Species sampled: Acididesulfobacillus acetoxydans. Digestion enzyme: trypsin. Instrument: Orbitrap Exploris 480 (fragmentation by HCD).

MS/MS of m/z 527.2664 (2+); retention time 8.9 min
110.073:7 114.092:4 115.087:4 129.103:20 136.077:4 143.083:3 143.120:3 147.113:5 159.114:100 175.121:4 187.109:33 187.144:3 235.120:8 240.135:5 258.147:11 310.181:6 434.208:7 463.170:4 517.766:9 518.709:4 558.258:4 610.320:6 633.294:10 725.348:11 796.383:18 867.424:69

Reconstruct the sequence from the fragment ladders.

The precursor is at m/z 527.2664, its charge is 2+, and its neutral mass is 1052.518 Da.

y series | from C-terminus | start H2O + H+ (19.018):
y1 147.113: +128.095 = K
y2 310.181: +163.068 = Y
y(n) 610.320: +300.139 = maybe H + Y, or N + W; order not shown
y(n) 725.348: +115.028 = D
y(n) 796.383: +71.035 = A
y(n) 867.424: +71.041 = A
The gap from the last y ion to the whole peptide (MH+) is 186.10, which corresponds to maybe S + V; order not shown

From the N-terminus, the b series, with one proton (1.007) as its origin:
b2 187.109: +186.102 = maybe S + V; order not shown
b3 258.147: +71.038 = A
b(n) 558.258: +300.111 = maybe H + Y, or N + W; order not shown

Across the two ladders, b 558.258 to the complement of y 610.320: 114.05 = N
Across the two ladders, b 558.258 to the complement of y 310.181: 186.09 = maybe W, or S + V; order not shown

From these steps alone: [186.102 Da]AADN[186.09 Da]YK.

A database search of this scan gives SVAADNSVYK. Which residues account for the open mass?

The gap of 186.102 is SV, calculated 186.100.
The gap of 186.09 is SV, calculated 186.100.
Peptide mass: 1052.514 Da (calculated).

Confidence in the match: 0.99
Identified fragments: 159.11 (a2), 867.42 (y8), 187.11 (b2), 129.10 (y1-H2O), 796.38 (y7), 725.35 (y6), 258.15 (b3), 434.21 (y8²⁺), 310.18 (y2), 610.32 (y5), 240.14 (b3-H2O), 147.11 (y1), 558.26 (b6), 136.08 (immonium Y), 115.09 (int. AA-CO), 143.08 (int. AA)